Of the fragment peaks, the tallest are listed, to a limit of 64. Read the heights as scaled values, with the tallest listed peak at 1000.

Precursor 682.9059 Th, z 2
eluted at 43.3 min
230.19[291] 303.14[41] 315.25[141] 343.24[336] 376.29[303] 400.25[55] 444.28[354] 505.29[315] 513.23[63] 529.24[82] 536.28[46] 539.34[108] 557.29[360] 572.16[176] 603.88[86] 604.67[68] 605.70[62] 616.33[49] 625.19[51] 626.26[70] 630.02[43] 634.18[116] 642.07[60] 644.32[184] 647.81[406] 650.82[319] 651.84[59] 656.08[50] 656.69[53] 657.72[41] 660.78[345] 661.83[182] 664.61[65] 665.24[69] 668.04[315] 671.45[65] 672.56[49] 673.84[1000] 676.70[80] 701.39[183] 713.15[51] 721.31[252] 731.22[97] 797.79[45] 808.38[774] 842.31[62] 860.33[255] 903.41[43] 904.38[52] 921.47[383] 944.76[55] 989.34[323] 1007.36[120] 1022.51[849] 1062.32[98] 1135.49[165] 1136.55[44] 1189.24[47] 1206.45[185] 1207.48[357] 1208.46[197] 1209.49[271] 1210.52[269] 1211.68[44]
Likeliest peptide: [TMT6plex]-LTISSEEK[TMT6plex]
Confidence: secure, 99%
Modified residues: a TMT 6/10/11-plex tag on the N-terminus and a TMT 6/10/11-plex tag on K8; Theoretical neutral mass: 1363.7964 Da; Intensity explained: 53%; Cleavages seen: 7 of 7; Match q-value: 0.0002; Taxon: Mus musculus; Precursor neutral mass: 1363.797 Da; Order not fixed by the main ion series: none
Annotation: p-H2O²⁺ at 673.84 | y7 at 1022.51 | y5 at 808.38 | y6 at 921.47 | b3 at 557.29 | b2 at 444.28 | b1 at 343.24 | b7 at 989.34 | y2 at 505.29 | y1 at 376.29 | b6 at 860.33 | y4 at 721.31 | b4 at 644.32 | a1 at 315.25 | y3 at 634.18 | b3-H2O at 539.34 | a3 at 529.24 | b4-H2O at 626.26 | y6-NH3 at 904.38 | y6-H2O at 903.41

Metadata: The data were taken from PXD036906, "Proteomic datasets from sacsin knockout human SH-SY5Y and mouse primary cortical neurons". Source species: Mus musculus. Enzyme: trypsin. Ions fragmented via CID. Fragment masses are of low resolution, good to about 0.5 m/z.